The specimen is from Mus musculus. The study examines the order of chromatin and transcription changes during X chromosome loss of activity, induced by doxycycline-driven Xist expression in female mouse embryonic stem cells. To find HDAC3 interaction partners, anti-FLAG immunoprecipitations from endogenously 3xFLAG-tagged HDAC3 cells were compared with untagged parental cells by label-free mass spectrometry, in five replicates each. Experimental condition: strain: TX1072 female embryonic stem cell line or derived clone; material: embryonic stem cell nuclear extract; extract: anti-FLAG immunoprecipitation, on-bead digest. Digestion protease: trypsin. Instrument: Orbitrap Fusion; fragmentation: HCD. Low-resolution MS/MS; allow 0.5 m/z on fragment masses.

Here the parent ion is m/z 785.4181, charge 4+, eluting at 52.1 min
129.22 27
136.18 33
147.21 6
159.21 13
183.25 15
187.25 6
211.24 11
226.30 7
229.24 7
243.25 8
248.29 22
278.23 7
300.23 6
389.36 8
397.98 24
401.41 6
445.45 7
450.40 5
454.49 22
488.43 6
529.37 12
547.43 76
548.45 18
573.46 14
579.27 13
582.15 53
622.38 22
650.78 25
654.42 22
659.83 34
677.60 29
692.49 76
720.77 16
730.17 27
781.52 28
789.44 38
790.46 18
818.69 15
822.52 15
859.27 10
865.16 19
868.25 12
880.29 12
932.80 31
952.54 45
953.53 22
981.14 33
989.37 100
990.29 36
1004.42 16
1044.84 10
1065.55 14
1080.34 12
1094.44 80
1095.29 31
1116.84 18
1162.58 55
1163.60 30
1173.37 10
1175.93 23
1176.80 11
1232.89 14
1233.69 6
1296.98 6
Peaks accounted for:
m/z 147.21: y(1)
m/z 248.29: y(2)
m/z 450.40: y(4)
m/z 547.43: y(5)
m/z 789.44: y(7)
m/z 952.54: y(8)
m/z 1065.55: y(9)
m/z 1162.58: y(10)
m/z 582.15: y(10)++
m/z 1116.84: y(20)++
m/z 1173.37: y(21)++
m/z 1004.42: y(27)+++
m/z 529.37: b(5)
m/z 397.98: b(7)++
m/z 454.49: b(8)++
m/z 677.60: b(12)++
m/z 818.69: b(15)++
m/z 868.25: b(16)++
m/z 579.27: b(16)+++
m/z 932.80: b(17)++
m/z 622.38: b(17)+++
m/z 989.37: b(18)++
m/z 659.83: b(18)+++
m/z 692.49: b(19)+++
m/z 1094.44: b(20)++
m/z 730.17: b(20)+++
m/z 1175.93: b(21)++
m/z 1232.89: b(22)++
m/z 822.52: b(22)+++
m/z 129.22: y(1)-H2O
m/z 183.25: b(2)-NH3
m/z 865.16: y(15)++ or b(23)+++
m/z 136.18: immonium Y
m/z 548.45: y(5) iso1
m/z 790.46: y(7) iso1
m/z 953.53: y(8) iso1
m/z 1163.60: y(10) iso1
Rank 1: KAEEAHKIFEGLGPKVELPLYNQPSDTK [0.99]
Modifications: none; Elemental formula: C142H224N36O44; Monoisotopic mass: 3137.6397 Da; Precursor error: +1.1 ppm; Intensity explained: 75%; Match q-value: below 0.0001; Protein match: Nuclear receptor corepressor 1 (Ncor1, Q60974); Protein positions: 246-273; Measured neutral mass: 3137.643 Da; Residues whose order the peaks leave open: A2-A5, H6-K7, F9-L12, G13-K15, S25-D26